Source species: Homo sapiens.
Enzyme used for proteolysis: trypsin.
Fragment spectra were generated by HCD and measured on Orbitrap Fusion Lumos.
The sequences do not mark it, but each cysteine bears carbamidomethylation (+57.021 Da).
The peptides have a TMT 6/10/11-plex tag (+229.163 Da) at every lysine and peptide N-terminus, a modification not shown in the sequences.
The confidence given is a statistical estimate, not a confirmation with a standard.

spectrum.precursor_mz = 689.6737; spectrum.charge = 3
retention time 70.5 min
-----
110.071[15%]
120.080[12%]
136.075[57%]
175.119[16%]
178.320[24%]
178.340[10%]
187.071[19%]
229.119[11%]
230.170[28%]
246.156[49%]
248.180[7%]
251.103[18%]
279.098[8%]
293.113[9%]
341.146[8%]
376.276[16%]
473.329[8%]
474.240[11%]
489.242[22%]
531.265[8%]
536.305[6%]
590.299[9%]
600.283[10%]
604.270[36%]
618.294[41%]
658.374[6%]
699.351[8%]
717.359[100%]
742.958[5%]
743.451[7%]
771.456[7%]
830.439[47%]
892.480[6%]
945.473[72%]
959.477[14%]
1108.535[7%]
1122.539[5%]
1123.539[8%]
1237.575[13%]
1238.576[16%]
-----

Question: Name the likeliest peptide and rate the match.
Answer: EDGSVIDYELIDQDAR - 99%

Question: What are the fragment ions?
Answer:
b5 717.359
b7 945.473
imm Y 136.075
y2 246.156
b6 830.439
b4 618.294
y5 604.270
cleaved tag 230.170
y4 489.242
internal DA 187.071
internal DY-CO 251.103
y1 175.119
b9 13C 1238.576
y8 959.477
b9 1237.575
internal ID 229.119
b2 474.240
b4-H2O 600.283
a4 590.299
internal YE 293.113
b5-H2O 699.351
b3 531.265
internal DY 279.098
b8 1108.535
y9 1122.539

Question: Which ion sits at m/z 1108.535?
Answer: What appears at m/z 1108.535 is b8, namely the first 8 residues (EDGSVIDY), charge 1+.

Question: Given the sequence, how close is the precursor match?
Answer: Calculation gives m/z 689.6742, hence an error of -0.7 ppm.

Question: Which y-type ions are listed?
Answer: y1, y2, y4, y5, y8 and y9.

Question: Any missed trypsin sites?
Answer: It has none.